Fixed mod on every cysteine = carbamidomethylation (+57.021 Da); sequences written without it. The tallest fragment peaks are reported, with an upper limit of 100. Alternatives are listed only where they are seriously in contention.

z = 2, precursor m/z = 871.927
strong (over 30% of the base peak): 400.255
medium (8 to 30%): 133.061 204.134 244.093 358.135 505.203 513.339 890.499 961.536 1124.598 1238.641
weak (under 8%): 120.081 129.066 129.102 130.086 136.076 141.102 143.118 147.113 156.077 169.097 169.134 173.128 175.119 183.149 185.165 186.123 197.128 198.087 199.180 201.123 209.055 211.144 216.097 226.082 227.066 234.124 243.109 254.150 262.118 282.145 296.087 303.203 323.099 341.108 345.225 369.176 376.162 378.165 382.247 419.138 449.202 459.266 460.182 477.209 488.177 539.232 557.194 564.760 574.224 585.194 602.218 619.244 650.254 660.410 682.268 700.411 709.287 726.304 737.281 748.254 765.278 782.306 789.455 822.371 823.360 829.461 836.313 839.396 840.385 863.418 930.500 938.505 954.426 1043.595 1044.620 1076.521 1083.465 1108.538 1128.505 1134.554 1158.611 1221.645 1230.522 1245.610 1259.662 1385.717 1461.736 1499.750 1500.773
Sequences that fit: no peptide assigned
Measured neutral mass: 1741.839 Da

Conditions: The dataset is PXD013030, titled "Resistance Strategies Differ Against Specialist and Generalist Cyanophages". The sample: organism: Synechococcus; treatment: cyanophage infection. The proteins underwent trypsin digestion. Instrument: Q Exactive (fragmentation by HCD).